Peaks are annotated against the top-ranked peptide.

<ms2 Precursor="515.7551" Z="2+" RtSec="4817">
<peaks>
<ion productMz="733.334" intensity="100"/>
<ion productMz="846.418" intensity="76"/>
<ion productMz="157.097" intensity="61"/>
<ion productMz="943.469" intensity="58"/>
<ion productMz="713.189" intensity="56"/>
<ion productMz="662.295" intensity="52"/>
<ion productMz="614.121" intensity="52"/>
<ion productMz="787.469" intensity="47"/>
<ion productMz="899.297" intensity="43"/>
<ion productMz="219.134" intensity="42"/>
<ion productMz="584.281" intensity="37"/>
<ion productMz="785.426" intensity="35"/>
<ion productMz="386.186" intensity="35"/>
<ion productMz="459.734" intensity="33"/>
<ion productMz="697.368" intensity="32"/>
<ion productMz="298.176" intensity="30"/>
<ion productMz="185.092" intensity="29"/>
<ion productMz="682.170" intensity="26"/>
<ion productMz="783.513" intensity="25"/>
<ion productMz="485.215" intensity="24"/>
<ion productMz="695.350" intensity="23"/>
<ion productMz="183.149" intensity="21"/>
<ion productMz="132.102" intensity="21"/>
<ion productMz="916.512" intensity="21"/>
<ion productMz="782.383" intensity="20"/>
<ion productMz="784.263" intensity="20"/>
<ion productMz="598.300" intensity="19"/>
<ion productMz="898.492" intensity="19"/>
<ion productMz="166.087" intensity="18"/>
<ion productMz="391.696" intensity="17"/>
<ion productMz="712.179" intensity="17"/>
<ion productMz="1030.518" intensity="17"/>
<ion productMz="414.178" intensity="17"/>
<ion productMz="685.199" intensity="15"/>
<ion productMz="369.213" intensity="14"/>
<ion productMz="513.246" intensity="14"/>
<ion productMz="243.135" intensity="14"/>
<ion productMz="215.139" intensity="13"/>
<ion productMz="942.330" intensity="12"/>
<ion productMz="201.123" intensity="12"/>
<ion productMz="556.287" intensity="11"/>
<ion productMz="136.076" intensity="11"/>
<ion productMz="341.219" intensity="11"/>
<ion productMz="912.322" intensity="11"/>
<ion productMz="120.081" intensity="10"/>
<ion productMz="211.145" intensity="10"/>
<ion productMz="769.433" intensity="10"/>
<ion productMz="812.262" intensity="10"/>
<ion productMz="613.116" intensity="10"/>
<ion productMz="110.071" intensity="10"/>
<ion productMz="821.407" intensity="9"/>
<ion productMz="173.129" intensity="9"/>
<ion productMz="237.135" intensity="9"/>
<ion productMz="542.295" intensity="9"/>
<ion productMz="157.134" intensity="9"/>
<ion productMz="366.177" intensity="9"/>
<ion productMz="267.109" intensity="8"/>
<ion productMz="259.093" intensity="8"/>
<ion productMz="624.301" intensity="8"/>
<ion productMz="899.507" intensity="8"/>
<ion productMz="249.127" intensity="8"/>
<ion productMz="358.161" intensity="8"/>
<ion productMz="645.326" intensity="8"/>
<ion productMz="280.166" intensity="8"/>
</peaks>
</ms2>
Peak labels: 249.13: y2, 386.19: y3, 662.30: y5, 733.33: y6, 846.42: y7, 943.47: y8, 185.09: b2, 298.18: b3, 369.21: b4, 645.33: b6, 782.38: b7, 391.70: b7(2+), 280.17: b3-18, 157.10: a2, 341.22: a4, 366.18: int(EHV), 414.18: int(FEH), 485.22: int(AFEH), 513.25: int(FEHV), 695.35: int(PLAFEH), 110.07: immonium H, 120.08: immonium F
Possible peptides:
1. SPLAFEHVM (confident, 99%)
Error: +0.3 ppm; Bond coverage: 6 of 8; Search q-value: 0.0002; Source protein: Sortilin-related receptor (SORL1, Q92673); Species: Homo sapiens; Precursor neutral mass: 1029.496 Da; Stretches of unproven order: F5-E6, V8-M9

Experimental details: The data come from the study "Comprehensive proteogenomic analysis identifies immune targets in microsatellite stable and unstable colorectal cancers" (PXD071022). Derived from Homo sapiens. A protease was not used on the sample before the peptides were measured. The instrument used was Orbitrap Ascend.